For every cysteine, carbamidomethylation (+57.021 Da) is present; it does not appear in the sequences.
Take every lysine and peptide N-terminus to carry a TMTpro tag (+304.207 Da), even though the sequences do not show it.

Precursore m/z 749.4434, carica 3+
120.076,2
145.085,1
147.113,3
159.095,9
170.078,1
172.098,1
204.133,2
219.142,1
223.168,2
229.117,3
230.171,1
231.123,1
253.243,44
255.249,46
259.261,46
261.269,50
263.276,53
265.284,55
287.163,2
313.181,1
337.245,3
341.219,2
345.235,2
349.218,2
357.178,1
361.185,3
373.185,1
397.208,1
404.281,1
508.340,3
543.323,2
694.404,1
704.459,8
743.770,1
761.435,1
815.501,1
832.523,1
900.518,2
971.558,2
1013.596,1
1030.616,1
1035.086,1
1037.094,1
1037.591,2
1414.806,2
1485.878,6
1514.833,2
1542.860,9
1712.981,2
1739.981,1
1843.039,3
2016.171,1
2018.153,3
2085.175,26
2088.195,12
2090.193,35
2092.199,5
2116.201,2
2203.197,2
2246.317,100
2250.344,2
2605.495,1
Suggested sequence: VELDRLPTWQPVGK
Certainty: probable
Could also be: n/a
Elemental formula: C91[13C]14H170N22[15N]4O27
Mass error: +0.2 ppm
Matched intensity: 24%
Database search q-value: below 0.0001
Protein match: Intercellular adhesion molecule 1 (ICAM1, Q9ERF7)
Species: Cricetulus griseus
Annotation: precursor (2246.317); b10 (1542.860); y4 (704.459); y10 (1485.878); y2 (508.340); y13 (1843.039); b9 (1414.806); b5-NH3 (900.518); b6-NH3 (1013.596); y5-NH3 (815.501); b4 (761.435); y5 (832.523); b1 (404.281); b6 (1030.616); precursor-NH3(3+) (743.770)

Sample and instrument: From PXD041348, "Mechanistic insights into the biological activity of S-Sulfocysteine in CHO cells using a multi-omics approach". Source organism: Cricetulus griseus. The sample: run type: fraction series; strain: CHO-K1 GS; material: cells; extract: tryptic peptides, high pH reversed-phase fraction; fraction: fraction 4. Enzymatic digestion was performed using trypsin. Which instrument? timsTOF Pro.